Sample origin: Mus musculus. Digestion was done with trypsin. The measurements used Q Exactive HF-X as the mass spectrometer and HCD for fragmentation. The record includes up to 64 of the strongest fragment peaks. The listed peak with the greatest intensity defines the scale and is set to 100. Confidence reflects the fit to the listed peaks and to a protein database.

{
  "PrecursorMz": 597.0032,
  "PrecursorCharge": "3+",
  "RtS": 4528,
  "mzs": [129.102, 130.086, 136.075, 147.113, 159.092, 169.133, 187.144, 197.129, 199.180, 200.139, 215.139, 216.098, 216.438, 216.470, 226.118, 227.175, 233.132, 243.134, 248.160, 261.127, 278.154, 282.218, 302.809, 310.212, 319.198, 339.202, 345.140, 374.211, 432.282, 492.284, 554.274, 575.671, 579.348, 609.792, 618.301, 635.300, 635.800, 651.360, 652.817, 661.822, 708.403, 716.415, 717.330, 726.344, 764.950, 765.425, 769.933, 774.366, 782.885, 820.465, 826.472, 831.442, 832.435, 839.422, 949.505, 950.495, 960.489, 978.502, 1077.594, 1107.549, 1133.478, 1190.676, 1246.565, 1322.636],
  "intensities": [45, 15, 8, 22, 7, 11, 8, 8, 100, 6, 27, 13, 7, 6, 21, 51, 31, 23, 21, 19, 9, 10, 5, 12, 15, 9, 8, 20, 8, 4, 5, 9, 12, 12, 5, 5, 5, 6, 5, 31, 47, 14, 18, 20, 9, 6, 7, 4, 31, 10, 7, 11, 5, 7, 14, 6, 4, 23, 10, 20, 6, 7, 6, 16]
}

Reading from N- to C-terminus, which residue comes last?
Lysine (K).

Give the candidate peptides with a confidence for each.
M[Oxidation]LIPQLKESLQTLMK
Assignment confidence: 0.99

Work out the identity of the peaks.
y1 = 147.113, y2 = 278.154, y4 = 492.284, y7 = 820.465, y8 = 949.505, y9 = 1077.594, y10 = 1190.676, y12++ = 708.403, y13++ = 764.950, b2 = 261.127, b3 = 374.211, y1-H2O = 129.102, y1-NH3 = 130.086, y11-NH3++ = 651.360, b2-CH4SO = 197.129, b3-CH4SO = 310.212, a2 = 233.132, parent-CH4SO+++ = 575.671, int(IPQ) = 339.202
Further peaks fit a co-eluting peptide: LLLESQEFDHFLATK, 3+, precursor 597.65. Ions: b2 = 227.175, y2 = 248.160, y3 = 319.198, y4 = 432.282, y5 = 579.348, y6 = 716.415, y7 = 831.442, y8 = 978.502, y9 = 1107.549, y11 = 1322.636